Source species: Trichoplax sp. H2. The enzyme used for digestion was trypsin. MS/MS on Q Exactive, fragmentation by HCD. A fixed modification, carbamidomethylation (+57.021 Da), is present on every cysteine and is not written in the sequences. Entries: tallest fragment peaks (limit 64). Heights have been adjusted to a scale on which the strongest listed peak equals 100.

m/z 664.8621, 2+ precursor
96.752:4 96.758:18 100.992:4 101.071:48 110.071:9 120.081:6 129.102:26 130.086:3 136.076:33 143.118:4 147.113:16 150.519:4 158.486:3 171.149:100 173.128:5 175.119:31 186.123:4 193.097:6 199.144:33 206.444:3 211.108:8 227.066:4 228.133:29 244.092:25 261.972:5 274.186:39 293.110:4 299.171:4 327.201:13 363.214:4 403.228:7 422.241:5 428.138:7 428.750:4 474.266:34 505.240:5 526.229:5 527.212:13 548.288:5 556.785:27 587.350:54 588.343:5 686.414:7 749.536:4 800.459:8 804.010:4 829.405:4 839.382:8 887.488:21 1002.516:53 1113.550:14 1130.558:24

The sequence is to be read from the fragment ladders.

Precursor m/z 664.8621 at 2+ works out to 1327.710 Da neutral mass.

y ladder from the C-terminus, baseline water + proton = 19.018:
y1 175.119: +156.101 = R
y2 274.186: +99.067 = V
y3 403.228: +129.042 = E
y4 474.266: +71.038 = A
y5 587.350: +113.084 = L/I
y6 686.414: +99.064 = V
y7 800.459: +114.045 = N
y8 887.488: +87.029 = S
y9 1002.516: +115.028 = D
Gap between the last y ion and the whole peptide (MH+): 326.20 = a gap that this step does not resolve

b fragments, read from the N-terminus, starting with one proton (1.007):
b2 199.144: +198.137 = a mass that would fit V + V
b3 327.201: +128.057 = Q

What the steps support is [198.137 Da]QDSNVLAEVR; they leave the rest open. Mass does not tell L from I, so L stands for either.

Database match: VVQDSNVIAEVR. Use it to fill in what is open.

198.137 = VV (calculated 198.137)
Its calculated mass is 1327.710 Da, and the precursor gives 1327.710.

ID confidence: secure
Ion assignments: a2 (171.149), y5 (587.350), y9 (1002.516), Imm-Q (101.071), y2 (274.186), y4 (474.266), b2 (199.144), y1 (175.119), int. VQ (228.133), y10-H2O^2+ (556.785), int. QD (244.092), y8 (887.488), y10-NH3 (1113.550), b3 (327.201), y7 (800.459), y6 (686.414), y3 (403.228)